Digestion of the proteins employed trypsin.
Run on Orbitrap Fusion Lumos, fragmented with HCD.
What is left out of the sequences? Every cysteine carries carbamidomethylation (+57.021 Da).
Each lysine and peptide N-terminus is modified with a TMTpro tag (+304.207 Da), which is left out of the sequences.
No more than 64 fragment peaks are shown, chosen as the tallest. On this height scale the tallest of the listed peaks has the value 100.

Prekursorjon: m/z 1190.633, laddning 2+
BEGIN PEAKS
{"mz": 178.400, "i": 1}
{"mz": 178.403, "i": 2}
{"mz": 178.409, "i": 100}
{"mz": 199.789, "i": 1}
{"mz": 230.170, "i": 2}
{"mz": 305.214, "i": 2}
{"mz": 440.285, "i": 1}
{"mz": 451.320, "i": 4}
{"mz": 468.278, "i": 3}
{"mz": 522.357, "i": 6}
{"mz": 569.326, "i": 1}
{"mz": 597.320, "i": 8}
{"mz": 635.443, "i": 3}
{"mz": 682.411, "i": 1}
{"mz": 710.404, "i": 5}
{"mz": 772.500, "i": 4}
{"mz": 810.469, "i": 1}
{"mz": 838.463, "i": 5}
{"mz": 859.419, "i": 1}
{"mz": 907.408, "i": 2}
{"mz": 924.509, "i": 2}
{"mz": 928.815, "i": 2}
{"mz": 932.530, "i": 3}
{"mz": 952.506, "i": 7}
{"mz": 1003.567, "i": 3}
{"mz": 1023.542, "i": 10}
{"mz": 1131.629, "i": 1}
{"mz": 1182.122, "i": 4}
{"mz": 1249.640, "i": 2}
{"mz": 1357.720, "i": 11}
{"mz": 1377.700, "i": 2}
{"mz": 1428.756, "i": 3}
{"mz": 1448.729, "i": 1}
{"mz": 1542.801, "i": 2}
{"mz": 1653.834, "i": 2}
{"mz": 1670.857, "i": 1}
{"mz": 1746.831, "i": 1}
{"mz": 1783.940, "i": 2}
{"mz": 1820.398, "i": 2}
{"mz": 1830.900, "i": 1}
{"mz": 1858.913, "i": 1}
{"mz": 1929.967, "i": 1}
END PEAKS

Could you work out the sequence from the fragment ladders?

The neutral mass of the precursor (m/z 1190.633, 2+) is 2379.251 Da.

Take water plus a proton (19.018) as the start and read the y series from the C-terminus:
y1 451.320: +432.302 = K(+304.21)
y2 522.357: +71.037 = A
y3 635.443: +113.086 = L/I
y4 772.500: +137.057 = H
y5 932.530: +160.030 = C(+57.02)
y6 1003.567: +71.037 = A
y7 1131.629: +128.062 = Q
y9 1357.720: +226.091 = a gap that could be E + P
y10 1428.756: +71.036 = A
y11 1542.801: +114.045 = N
y12 1670.857: +128.056 = Q
y13 1783.940: +113.083 = L/I
Delta mass, final y ion to intact peptide (MH+): 596.32 = a gap that could be E + Y, after taking off the terminal +304.21

b ladder from the N-terminus, baseline proton = 1.007:
b1 468.278: +467.271 = Y with the terminal +304.21
b2 597.320: +129.042 = E
b3 710.404: +113.084 = L/I
b4 838.463: +128.059 = Q
b5 952.506: +114.043 = N
b6 1023.542: +71.036 = A
b8 1249.640: +226.098 = a gap that could be E + P
b9 1377.700: +128.060 = Q
b10 1448.729: +71.029 = A
b(n) 1858.913: +410.184 = a gap, left open
The gap from the last b ion to the whole peptide (MH+, less water) is 503.34, which corresponds to a gap that could be A + K(+304.21)

That gives YELQNA(226.098 Da)QACHLAK; these steps do not settle the rest. L = Leu or Ile.

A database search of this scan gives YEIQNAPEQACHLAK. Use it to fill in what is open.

PE weighs 226.095, for the gap of 226.098.
The whole peptide comes to 2379.250 Da, against 2379.251 measured.

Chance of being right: 99%
Peaks accounted for: 451.320 y1, 522.357 y2, 635.443 y3, 772.500 y4, 932.530 y5, 1003.567 y6, 1131.629 y7, 1357.720 y9, 1428.756 y10, 1542.801 y11, 1670.857 y12, 1783.940 y13, 468.278 b1, 597.320 b2, 710.404 b3, 838.463 b4, 952.506 b5, 1023.542 b6, 1249.640 b8, 1377.700 b9, 1448.729 b10, 1858.913 b13, 1653.834 y12-NH3, 440.285 a1, 569.326 a2, 682.411 a3, 810.469 a4, 924.509 a5, 1182.122 precursor-NH3^2, 305.214 whole tag